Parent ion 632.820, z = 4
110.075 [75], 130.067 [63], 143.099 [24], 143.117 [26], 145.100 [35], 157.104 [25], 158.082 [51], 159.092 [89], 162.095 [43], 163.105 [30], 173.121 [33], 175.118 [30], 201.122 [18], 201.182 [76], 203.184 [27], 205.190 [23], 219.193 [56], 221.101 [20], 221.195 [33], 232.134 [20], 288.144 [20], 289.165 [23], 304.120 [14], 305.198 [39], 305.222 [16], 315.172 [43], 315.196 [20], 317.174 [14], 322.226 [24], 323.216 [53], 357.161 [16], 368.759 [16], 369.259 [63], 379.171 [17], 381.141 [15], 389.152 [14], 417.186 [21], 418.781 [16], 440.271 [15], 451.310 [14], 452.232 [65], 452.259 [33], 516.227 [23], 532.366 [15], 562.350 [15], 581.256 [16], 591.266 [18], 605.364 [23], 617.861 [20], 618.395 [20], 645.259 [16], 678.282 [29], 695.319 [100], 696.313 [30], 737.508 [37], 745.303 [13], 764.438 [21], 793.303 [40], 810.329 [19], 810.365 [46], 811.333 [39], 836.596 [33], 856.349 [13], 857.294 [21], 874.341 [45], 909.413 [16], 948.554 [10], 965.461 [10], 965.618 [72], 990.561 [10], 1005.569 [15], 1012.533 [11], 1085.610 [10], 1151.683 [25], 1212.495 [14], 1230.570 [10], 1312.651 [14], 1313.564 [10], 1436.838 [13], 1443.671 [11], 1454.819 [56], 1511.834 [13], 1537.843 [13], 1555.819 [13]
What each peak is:
y1: 175.118
y3: 379.171
y4: 516.227
y7: 874.341
b1: 737.508
b1²⁺: 369.259
b2: 836.596
b3: 965.618
b4: 1151.683
b7: 1454.819
b8: 1555.819
y4-CH4SO: 452.232
y6-CH4SO: 695.319
y7-H2O: 856.349
y8-CH4SO: 909.413
y12-CH4SO: 1313.564
b5-H2O²⁺: 617.861
b8-H2O: 1537.843
Imm-W: 159.092
Plausible peptides:
* [iTRAQ8plex]-K[iTRAQ8plex]VEWTSDTVDNEHM[Oxidation]GR [99%]
PTMs: an iTRAQ 8-plex tag on the N-terminus, an iTRAQ 8-plex tag on K1 and oxidation on M14
Formula: C93[13C]14H170N30[15N]2O36S
Observed mass: 2527.251 Da

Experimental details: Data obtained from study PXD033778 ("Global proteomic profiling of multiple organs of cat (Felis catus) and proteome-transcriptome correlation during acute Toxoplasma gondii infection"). Biological source: Felis catus. Conditions of this sample: time: 7 days post-infection. The proteins were cleaved with trypsin. Which instrument? TripleTOF 5600.